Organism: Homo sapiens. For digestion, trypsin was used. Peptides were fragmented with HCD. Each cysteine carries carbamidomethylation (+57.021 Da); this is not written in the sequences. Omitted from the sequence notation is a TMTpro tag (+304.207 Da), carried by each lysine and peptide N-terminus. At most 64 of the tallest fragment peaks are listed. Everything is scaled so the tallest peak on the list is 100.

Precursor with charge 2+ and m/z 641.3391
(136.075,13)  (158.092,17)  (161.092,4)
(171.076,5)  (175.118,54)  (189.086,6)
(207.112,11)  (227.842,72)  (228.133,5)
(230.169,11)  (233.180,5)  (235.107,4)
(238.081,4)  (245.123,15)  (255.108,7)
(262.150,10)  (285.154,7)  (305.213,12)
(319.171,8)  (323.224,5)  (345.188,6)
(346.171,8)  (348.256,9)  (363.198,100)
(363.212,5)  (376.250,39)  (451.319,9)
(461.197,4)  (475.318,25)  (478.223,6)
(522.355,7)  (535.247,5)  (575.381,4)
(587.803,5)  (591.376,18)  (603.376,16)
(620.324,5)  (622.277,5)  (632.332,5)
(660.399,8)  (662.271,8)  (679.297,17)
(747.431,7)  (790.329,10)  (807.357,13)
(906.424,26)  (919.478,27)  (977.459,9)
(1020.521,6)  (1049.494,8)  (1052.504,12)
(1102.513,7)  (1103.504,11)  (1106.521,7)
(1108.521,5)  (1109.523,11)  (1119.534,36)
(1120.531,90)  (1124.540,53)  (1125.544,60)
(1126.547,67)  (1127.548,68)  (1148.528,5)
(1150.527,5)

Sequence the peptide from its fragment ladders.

Precursor record: m/z 641.3391 | charge 2+ | neutral mass 1280.664 Da.

y series read C-terminus first; origin at water plus a proton (19.018):
y1 175.118: +156.100 = R
y2 262.150: +87.032 = S
y3 363.198: +101.048 = T
y4 478.223: +115.025 = D
y5 535.247: +57.024 = G
y6 622.277: +87.030 = S
y7 679.297: +57.020 = G
y8 807.357: +128.060 = Q
y9 906.424: +99.067 = V
From the last y ion up to MH+: 375.25 = A with the terminal +304.21

In the b series, reading runs from the N-terminus and begins at a proton (1.007):
b1 376.250: +375.243 = A with the terminal +304.21
b2 475.318: +99.068 = V
b3 603.376: +128.058 = Q
b4 660.399: +57.023 = G
b5 747.431: +87.032 = S
b7 919.478: +172.047 = possibly D + G
b8 1020.521: +101.043 = T
Between the last b ion and the whole peptide (MH+ - H2O): 243.14 = possibly R + S

Match: AVQGSGDTSR, calculated mass 1280.665 Da.

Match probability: 99%
Ions assigned:
mz,ion
158.09,y1-17
175.12,y1
245.12,y2-17
262.15,y2
285.15,internal VQG
305.21,intact tag
345.19,y3-18
346.17,y3-17
348.26,a1
363.20,y3
376.25,b1
461.20,y4-17
475.32,b2
478.22,y4
535.25,y5
575.38,a3
603.38,b3
622.28,y6
632.33,prec-18^2
660.40,b4
662.27,y7-17
679.30,y7
747.43,b5
790.33,y8-17
807.36,y8
906.42,y9
919.48,b7
1020.52,b8